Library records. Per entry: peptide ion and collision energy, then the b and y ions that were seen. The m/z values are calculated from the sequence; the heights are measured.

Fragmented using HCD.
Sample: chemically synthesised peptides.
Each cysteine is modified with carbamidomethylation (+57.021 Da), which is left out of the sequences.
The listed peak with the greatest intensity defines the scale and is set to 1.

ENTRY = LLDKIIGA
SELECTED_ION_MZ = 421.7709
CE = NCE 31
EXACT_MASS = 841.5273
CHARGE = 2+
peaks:
147.076	0.370 (y(2)),
227.175	0.340 (b(2)),
260.160	0.040 (y(3)),
373.245	0.060 (y(4)),
470.297	1.000 (b(4)),
501.340	0.060 (y(5)),
583.381	0.470 (b(5)),
616.366	0.540 (y(6)),
729.451	0.260 (y(7))
END

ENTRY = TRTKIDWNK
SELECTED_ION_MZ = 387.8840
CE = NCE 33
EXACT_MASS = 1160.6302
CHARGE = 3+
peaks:
147.113	0.290 (y(1)),
258.156	0.300 (b(2)),
261.156	0.490 (y(2)),
300.695	0.190 (b(5)++),
358.208	0.190 (b(6)++),
359.204	0.160 (b(3)),
447.235	0.250 (y(3)),
451.248	0.080 (b(7)++),
487.299	1.000 (b(4)),
508.270	0.040 (b(8)++),
562.262	0.390 (y(4)),
600.383	0.110 (b(5)),
675.346	0.070 (y(5)),
715.410	0.290 (b(6)),
901.489	0.020 (b(7))
END

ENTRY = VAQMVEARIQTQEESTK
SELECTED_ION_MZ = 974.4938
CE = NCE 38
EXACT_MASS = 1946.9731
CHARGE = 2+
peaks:
147.113	0.490 (y(1)),
171.113	0.270 (b(2)),
248.160	0.460 (y(2)),
299.171	1.000 (b(3)),
335.193	0.580 (y(3)),
430.212	0.280 (b(4)),
464.235	0.260 (y(4)),
529.280	0.120 (b(5)),
593.278	0.190 (y(5)),
721.336	0.100 (y(6)),
822.384	0.140 (y(7)),
825.412	0.040 (y(14)++),
885.461	0.300 (b(8)),
889.441	0.090 (y(15)++),
924.960	0.110 (y(16)++),
950.443	0.040 (y(8)),
998.545	0.040 (b(9)),
1063.527	0.090 (y(9)),
1126.604	0.170 (b(10)),
1219.628	0.040 (y(10)),
1227.651	0.110 (b(11)),
1290.665	0.190 (y(11)),
1355.710	0.120 (b(12)),
1419.707	0.230 (y(12)),
1484.753	0.110 (b(13)),
1518.776	0.120 (y(13)),
1613.795	0.090 (b(14)),
1649.816	0.050 (y(14))
END

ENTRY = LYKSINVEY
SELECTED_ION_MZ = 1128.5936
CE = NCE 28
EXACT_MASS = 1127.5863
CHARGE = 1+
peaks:
277.155	0.080 (b(2)),
311.124	0.040 (y(2)),
405.250	0.150 (b(3)),
410.192	0.030 (y(3)),
492.282	0.440 (b(4)),
524.235	0.040 (y(4)),
605.366	0.420 (b(5)),
637.319	0.030 (y(5)),
719.409	0.350 (b(6)),
724.351	0.050 (y(6)),
818.477	1.000 (b(7)),
852.446	0.390 (y(7)),
947.520	0.510 (b(8)),
1015.509	0.060 (y(8))
END

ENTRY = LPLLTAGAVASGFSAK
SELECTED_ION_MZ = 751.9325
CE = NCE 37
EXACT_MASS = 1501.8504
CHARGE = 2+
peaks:
147.113	0.080 (y(1)),
211.144	1.000 (b(2)),
218.150	0.070 (y(2)),
305.182	0.150 (y(3)),
324.228	0.530 (b(3)),
437.312	0.090 (b(4)),
452.250	0.090 (y(4)),
509.272	0.180 (y(5)),
538.360	0.020 (b(5)),
596.304	0.270 (y(6)),
667.341	0.260 (y(7)),
737.456	0.020 (b(8)),
766.409	0.130 (y(8)),
836.524	0.010 (b(9)),
837.446	0.060 (y(9)),
894.468	0.260 (y(10)),
965.505	0.210 (y(11)),
1066.553	0.320 (y(12)),
1179.637	0.130 (y(13)),
1292.721	0.060 (y(14))
END

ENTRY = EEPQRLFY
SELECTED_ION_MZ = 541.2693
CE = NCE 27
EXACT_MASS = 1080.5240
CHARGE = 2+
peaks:
182.081	0.320 (y(1)),
259.092	0.110 (b(2)),
329.150	0.100 (y(2)),
412.227	1.000 (y(6)++),
450.732	0.030 (b(7)++),
598.335	0.080 (y(4)),
640.305	0.030 (b(5)),
726.393	0.060 (y(5)),
753.389	0.070 (b(6)),
823.446	0.610 (y(6)),
900.457	0.090 (b(7))
END

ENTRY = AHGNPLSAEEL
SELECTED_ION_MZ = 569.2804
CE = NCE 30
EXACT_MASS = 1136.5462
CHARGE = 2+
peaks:
132.102	0.567 (y(1)),
209.103	0.133 (b(2)),
261.145	0.244 (y(2)),
339.172	0.133 (b(7)++),
374.690	0.111 (b(8)++),
380.168	0.400 (b(4)),
390.187	0.100 (y(3)),
439.212	0.156 (b(9)++),
477.220	0.078 (b(5)),
590.305	0.700 (b(6)),
677.337	0.400 (b(7)),
748.374	0.745 (b(8)),
877.416	1.000 (b(9)),
1006.459	0.522 (b(10))
END

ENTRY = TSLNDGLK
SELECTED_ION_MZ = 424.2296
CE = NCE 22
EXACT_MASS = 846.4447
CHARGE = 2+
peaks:
147.113	0.050 (y(1)),
189.087	0.400 (b(2)),
317.218	0.080 (y(3)),
330.190	0.050 (y(6)++),
373.706	0.080 (y(7)++),
432.245	0.050 (y(4)),
531.241	0.010 (b(5)),
546.288	0.330 (y(5)),
659.372	1.000 (y(6)),
746.404	0.440 (y(7))
END

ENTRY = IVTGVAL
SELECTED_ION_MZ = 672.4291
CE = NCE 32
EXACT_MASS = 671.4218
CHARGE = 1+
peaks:
132.102	0.040 (y(1)),
203.139	0.360 (y(2)),
213.160	0.610 (b(2)),
302.207	0.060 (y(3)),
314.207	0.160 (b(3)),
371.229	1.000 (b(4)),
460.277	0.180 (y(5)),
470.297	0.320 (b(5)),
541.334	0.150 (b(6)),
559.345	0.050 (y(6))
END

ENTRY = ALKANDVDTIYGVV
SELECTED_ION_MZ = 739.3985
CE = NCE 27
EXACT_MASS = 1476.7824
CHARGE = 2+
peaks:
118.086	0.110 (y(1)),
185.128	0.030 (b(2)),
217.155	0.340 (y(2)),
274.176	0.140 (y(3)),
313.223	0.040 (b(3)),
384.261	0.040 (b(4)),
414.217	0.020 (b(8)++),
437.239	0.290 (y(4)),
464.740	0.260 (b(9)++),
521.282	0.140 (b(10)++),
550.324	0.020 (y(5)),
602.814	0.120 (b(11)++),
613.330	0.130 (b(6)),
631.325	0.380 (b(12)++),
651.371	0.010 (y(6)),
680.859	0.050 (b(13)++),
712.399	0.170 (b(7)),
827.426	0.170 (b(8)),
928.473	0.400 (b(9)),
980.494	0.010 (y(9)),
1041.557	0.740 (b(10)),
1204.621	0.270 (b(11)),
1261.642	1.000 (b(12)),
1293.668	0.030 (y(12)),
1360.711	0.060 (b(13))
END

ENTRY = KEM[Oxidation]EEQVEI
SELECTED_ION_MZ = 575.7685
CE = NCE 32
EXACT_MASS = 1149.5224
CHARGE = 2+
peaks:
132.102	0.460 (y(1)),
258.145	0.040 (b(2)),
261.145	0.110 (y(2)),
332.136	0.080 (b(5)++),
360.213	0.020 (y(3)),
396.166	0.110 (b(6)++),
405.180	0.130 (b(3)),
445.700	0.020 (b(7)++),
534.223	0.140 (b(4)),
663.265	0.420 (b(5)),
791.324	1.000 (b(6)),
890.392	0.670 (b(7)),
1019.435	0.230 (b(8))
END

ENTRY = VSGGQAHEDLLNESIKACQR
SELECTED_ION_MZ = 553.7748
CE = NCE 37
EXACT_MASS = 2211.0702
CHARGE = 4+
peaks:
175.119	0.110 (y(1)),
187.108	0.200 (b(2)),
303.178	0.050 (y(2)),
331.674	0.230 (y(5)++),
388.216	0.070 (y(6)++),
431.732	0.150 (y(7)++),
463.208	0.250 (y(3)),
496.253	0.050 (y(8)++),
534.245	1.000 (y(4)),
554.275	0.110 (b(11)++),
571.618	0.170 (y(14)+++),
595.297	0.060 (y(15)+++),
609.817	0.060 (y(10)++),
656.990	0.040 (y(17)+++),
662.340	0.950 (y(5)),
666.359	0.060 (y(11)++),
675.997	0.150 (y(18)+++),
705.008	0.370 (y(19)+++),
723.872	0.110 (y(12)++),
775.424	0.290 (y(6)),
788.393	0.220 (y(13)++),
856.923	0.260 (y(14)++),
862.456	0.430 (y(7)),
892.441	0.090 (y(15)++),
991.499	0.190 (y(8)),
1105.542	0.260 (y(9)),
1107.543	0.050 (b(11)),
1218.626	0.060 (y(10)),
1331.710	0.030 (y(11)),
1446.737	0.070 (y(12))
END